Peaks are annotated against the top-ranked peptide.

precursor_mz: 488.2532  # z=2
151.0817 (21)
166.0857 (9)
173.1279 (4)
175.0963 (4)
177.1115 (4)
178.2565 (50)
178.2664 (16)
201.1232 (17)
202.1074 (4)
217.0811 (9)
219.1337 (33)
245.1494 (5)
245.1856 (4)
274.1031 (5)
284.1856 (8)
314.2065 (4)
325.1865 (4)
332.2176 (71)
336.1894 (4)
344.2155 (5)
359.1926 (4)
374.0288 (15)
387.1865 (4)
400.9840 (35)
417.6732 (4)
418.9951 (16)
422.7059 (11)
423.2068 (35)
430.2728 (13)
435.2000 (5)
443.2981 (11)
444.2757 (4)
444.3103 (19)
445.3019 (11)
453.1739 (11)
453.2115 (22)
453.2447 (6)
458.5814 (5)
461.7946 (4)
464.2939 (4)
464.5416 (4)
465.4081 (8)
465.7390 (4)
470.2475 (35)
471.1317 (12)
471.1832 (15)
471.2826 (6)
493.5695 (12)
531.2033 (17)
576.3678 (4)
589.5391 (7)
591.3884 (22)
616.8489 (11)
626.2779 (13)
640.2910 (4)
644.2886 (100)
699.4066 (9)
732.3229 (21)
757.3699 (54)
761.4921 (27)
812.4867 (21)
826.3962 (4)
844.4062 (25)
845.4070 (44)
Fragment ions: 644.29 b6 | 332.22 y3 | 757.37 b7 | 219.13 y2 | 844.41 b8 | 201.12 y2-H2O | 531.20 b5 | 626.28 b6-H2O | 445.30 y4 | 826.40 b8-H2O | 314.21 y3-H2O
Interpretation: AEQDSILSL [0.90]; alternatively ADSLQELSL [0.10]
Mods: none; Precursor mass error: -0.2 ppm; Bond coverage: 4 of 8; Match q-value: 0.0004; Observed mass: 974.492 Da; Residues whose order the peaks leave open: A1-S5

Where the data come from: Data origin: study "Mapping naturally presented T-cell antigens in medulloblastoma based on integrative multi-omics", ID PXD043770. Organism(s): Homo sapiens. Sample conditions: material: brain tumor tissue; clinical group: medulloblastoma; extract: HLA class I immunoprecipitation (W6/32). Enzyme field: none; sample not digested. Measured on Orbitrap Fusion Lumos (CID).